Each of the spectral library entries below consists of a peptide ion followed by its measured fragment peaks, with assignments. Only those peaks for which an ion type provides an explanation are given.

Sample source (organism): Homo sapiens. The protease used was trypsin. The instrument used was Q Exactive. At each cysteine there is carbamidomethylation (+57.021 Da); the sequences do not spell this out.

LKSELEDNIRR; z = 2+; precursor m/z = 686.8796
[175.1189,1000] = y1
[558.3448,562] = y4
[1114.5624,378] = y9-NH3
[678.3702,267] = parent-NH3²⁺
[242.1860,245] = b2
[815.4190,231] = b7
[1198.6503,184] = b10
[677.8656,153] = parent-H2O²⁺
[327.1661,148] = KSE-H2O internal
[458.2567,138] = b4
[112.0869,128] = R-NH3 immonium
[345.1756,125] = KSE internal
[673.3738,114] = y5
[430.2644,105] = a4
[1131.5676,103] = y9
[785.3906,91] = y6-NH3
[566.2898,82] = y9²⁺
[656.3498,81] = y5-NH3
[157.1086,49] = y1-H2O
[329.2192,48] = b3
[898.4781,47] = y7-NH3
[915.4996,43] = y7
[630.3293,37] = y10²⁺
[700.3844,36] = b6
Chance of being right: 99%

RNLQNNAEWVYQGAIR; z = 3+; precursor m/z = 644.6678
[159.0920,1000] = W immonium
[707.3854,914] = y6
[940.4615,554] = b8
[175.1194,387] = y1
[806.4540,325] = y7
[416.2621,314] = y4
[992.5325,301] = y8
[136.0761,287] = Y immonium
[102.0557,179] = E immonium
[512.2964,160] = b4
[406.2133,150] = b7²⁺
[811.4169,148] = b7
[740.3803,144] = b6
[1126.5405,134] = b9
[1121.5743,131] = y9
[258.1623,119] = WV-CO internal
[201.0867,118] = AE internal
[370.6950,96] = b6²⁺
[626.3416,91] = b5
[200.1398,84] = NL-CO internal
[173.0930,72] = AE-CO internal
[101.0717,72] = Q immonium
[888.4429,71] = y15²⁺
[384.2398,68] = b3
[229.0937,57] = NN internal
[286.1570,56] = WV internal
[527.2961,56] = y5-NH3
[923.4342,55] = b8-NH3
[292.1299,55] = YQ internal
[228.1355,55] = NL internal
[563.7724,53] = b9²⁺
[288.2028,52] = y2
[158.0928,49] = y1-NH3
[157.1091,47] = y1-H2O
[555.2636,43] = b9-NH3²⁺
[112.0876,42] = R-NH3 immonium
[794.3965,39] = b7-NH3
[1225.5975,38] = b10
Chance of being right: 99%

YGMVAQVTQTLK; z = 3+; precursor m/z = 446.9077
[590.3512,1000] = y5
[136.0758,866] = Y immonium
[352.1327,582] = b3
[104.0533,538] = M immonium
[101.0715,518] = Q immonium
[689.4201,499] = y6
[147.1127,398] = y1
[129.1025,336] = y1-H2O
[361.2432,335] = y3
[221.0921,295] = b2
[451.2000,240] = b4
[423.2037,214] = a4
[130.0866,196] = y1-NH3
[260.1969,195] = y2
[288.1382,176] = GMV internal
[331.1606,169] = TQT internal
[522.2351,156] = b5
[313.1492,150] = TQT-H2O internal
[472.2783,139] = y4-NH3
[489.3004,135] = y4
[359.1742,133] = GMVA internal
[471.2899,114] = y4-H2O
[650.2928,109] = b6
[494.2434,67] = a5
[671.4073,61] = y6-H2O
[430.2305,47] = VTQT internal
[870.4993,38] = y8-H2O
[193.0975,38] = a2
Chance of being right: 99%

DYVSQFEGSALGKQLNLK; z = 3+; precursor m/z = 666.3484
[251.1024,1000] = a2
[279.0972,507] = b2
[129.1024,270] = y1-H2O
[120.0809,263] = F immonium
[216.0977,208] = SQ internal
[136.0757,203] = Y immonium
[810.4413,181] = y15²⁺
[147.1126,147] = y1
[101.0714,131] = Q immonium
[702.8978,112] = y13²⁺
[800.5015,89] = y7
[185.1286,83] = AL internal
[130.0866,76] = y1-NH3
[228.1337,75] = LN internal
[102.0552,71] = E immonium
[1128.6627,71] = y11
[187.1073,70] = VS internal
[859.9703,61] = y16²⁺
[758.4030,55] = y14-NH3²⁺
[913.5797,55] = y8
[984.6107,53] = y9
[378.1653,53] = b3
[143.1174,51] = LG-CO internal
[260.1964,51] = y2
[564.8389,49] = y11²⁺
[363.1662,47] = SQF internal
[157.1329,47] = AL-CO internal
[277.1174,45] = FE internal
[487.3221,27] = y4
[1257.7031,26] = y12
[766.9142,25] = y14²⁺
[249.1226,23] = FE-CO internal
[620.3455,22] = y12-H2O²⁺
[171.1124,19] = LG internal
[694.3733,19] = y13-NH3²⁺
[374.2430,18] = y3
[297.1551,18] = VSQ-H2O internal
[1071.6448,17] = y10
[159.1126,17] = VS-CO internal
[315.1659,17] = VSQ internal
[1404.7671,17] = y13
[187.0711,16] = EG internal
[261.0896,14] = b2-H2O
Chance of being right: 99%

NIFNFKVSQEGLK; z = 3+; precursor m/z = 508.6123
[200.1395,1000] = a2
[120.0810,930] = F immonium
[129.1024,921] = y1-H2O
[147.1127,527] = y1
[102.0555,325] = E immonium
[130.0866,300] = y1-NH3
[760.4189,284] = y7
[661.3539,269] = y6
[228.1346,236] = b2
[159.1125,228] = y3²⁺
[648.8516,136] = y11²⁺
[101.0715,121] = Q immonium
[211.1071,114] = b2-NH3
[317.2180,99] = y3
[888.5108,87] = y8
[575.3206,53] = y10²⁺
[1035.5750,37] = y9
[260.1961,25] = y2
[101.1077,24] = K immonium
Chance of being right: 99%